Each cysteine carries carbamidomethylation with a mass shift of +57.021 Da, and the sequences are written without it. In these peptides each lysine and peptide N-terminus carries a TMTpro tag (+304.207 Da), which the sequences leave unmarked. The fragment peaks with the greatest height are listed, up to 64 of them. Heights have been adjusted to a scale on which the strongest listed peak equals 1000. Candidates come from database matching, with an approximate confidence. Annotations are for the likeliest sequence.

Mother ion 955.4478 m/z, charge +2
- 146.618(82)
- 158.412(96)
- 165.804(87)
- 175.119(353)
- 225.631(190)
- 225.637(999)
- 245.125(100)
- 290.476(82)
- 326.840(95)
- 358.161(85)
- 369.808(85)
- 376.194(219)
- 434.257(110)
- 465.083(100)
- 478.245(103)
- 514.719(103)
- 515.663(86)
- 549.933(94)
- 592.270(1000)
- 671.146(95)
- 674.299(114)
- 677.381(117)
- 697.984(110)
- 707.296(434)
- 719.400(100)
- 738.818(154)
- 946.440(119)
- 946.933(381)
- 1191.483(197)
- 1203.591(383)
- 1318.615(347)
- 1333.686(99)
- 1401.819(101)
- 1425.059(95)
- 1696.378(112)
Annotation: 175.12 y1 +R; 376.19 y3 +NS; 592.27 y5 +SE; 707.30 y6 +D; 1191.48 y11; 674.30 y12^2 +R; 738.82 y13^2 +E; 434.26 b1 +E; 719.40 b3 +ER; 1203.59 b8; 1318.62 b9 +D; 245.13 y2-NH3; 946.44 p-H2O^2; 946.93 p-NH3^2
Candidate sequences: {"EERPSQGDDSENSR": "99%"}
Modified residues: only the fixed ones | Error: +4.0 ppm | Matched intensity: 57% | Bonds covered: 7 of 13 | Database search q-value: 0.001 | Neutral mass: 1908.881 Da

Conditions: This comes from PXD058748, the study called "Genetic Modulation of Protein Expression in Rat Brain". This one is from Rattus norvegicus. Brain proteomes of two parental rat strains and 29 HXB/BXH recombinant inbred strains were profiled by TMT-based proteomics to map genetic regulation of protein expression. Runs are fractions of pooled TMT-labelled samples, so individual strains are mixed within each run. Recorded for this sample: material: whole brain. For digestion, trypsin was used. Note that the data were acquired on Orbitrap Fusion with HCD fragmentation.